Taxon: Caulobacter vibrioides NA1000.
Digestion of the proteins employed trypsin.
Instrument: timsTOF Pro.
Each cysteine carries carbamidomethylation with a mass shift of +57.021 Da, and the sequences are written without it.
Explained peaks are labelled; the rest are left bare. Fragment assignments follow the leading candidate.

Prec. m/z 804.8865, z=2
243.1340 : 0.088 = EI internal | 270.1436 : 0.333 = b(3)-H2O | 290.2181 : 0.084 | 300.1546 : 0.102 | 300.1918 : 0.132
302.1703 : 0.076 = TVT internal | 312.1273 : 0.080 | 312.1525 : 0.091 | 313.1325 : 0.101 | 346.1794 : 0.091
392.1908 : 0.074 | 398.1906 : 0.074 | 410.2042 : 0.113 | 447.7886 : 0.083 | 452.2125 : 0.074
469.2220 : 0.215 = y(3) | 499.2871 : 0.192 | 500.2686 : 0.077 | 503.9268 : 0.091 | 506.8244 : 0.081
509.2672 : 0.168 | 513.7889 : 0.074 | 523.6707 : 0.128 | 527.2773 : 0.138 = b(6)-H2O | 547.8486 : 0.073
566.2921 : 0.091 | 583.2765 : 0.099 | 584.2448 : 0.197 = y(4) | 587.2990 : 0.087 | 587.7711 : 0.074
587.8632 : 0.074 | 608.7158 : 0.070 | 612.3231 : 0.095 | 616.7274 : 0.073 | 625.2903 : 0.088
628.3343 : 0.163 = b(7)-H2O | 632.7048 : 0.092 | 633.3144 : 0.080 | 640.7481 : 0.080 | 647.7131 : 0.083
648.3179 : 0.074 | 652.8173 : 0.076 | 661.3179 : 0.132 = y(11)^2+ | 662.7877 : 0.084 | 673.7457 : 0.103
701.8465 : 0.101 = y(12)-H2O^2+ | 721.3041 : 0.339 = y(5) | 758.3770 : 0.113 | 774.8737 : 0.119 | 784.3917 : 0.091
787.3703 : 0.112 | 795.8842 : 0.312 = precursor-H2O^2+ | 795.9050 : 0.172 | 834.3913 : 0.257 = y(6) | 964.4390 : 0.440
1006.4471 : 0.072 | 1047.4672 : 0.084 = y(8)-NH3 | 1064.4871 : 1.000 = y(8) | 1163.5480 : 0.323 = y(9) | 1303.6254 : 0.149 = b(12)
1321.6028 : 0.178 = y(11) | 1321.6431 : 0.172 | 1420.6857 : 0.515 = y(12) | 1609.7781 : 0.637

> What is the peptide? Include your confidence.
- STVGTVTEIHDYMR: 99%